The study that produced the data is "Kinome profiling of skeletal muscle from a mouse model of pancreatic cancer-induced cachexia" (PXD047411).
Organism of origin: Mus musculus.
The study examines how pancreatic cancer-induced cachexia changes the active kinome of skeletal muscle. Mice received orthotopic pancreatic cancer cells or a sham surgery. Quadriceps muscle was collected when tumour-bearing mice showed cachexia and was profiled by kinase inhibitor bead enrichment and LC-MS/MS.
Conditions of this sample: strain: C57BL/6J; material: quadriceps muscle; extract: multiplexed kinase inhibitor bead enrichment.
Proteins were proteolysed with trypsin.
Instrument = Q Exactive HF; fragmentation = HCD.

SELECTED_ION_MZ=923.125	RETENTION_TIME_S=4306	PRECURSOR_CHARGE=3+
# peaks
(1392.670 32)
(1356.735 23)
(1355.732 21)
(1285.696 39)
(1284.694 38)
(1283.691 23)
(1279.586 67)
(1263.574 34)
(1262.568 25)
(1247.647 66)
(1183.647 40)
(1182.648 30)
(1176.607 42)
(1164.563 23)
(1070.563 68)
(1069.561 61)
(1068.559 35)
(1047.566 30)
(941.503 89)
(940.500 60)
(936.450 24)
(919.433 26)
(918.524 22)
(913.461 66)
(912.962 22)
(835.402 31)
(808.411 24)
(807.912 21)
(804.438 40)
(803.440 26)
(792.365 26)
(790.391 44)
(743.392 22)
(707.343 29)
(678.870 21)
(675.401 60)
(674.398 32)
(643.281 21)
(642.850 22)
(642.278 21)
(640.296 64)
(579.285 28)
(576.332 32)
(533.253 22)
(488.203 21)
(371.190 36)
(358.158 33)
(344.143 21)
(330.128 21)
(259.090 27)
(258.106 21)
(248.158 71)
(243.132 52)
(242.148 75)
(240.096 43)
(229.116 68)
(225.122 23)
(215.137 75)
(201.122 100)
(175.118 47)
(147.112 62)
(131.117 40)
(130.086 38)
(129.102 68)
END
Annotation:
mz,ion
147.11,y1
248.16,y2
576.33,y5
675.40,y6
918.52,y8
1047.57,y9
1176.61,y10
1247.65,y11
242.15,b2
371.19,b3
579.29,b5
707.34,b6
835.40,b7
936.45,b8
1164.56,b10
1279.59,b11
640.30,b11^2
1392.67,b12
129.10,y1-H2O
130.09,y1-NH3
225.12,b2-NH3
1262.57,b11-NH3
330.13,int(AEE)
344.14,int(LDD)
1263.57,b11-NH3 isotope
Proposed sequence: LQEAHQQTLDDLQAEEDKVNTLTK
Reliability: almost certain
Chemical formula: C116H191N33O45; Intensity explained: 40%; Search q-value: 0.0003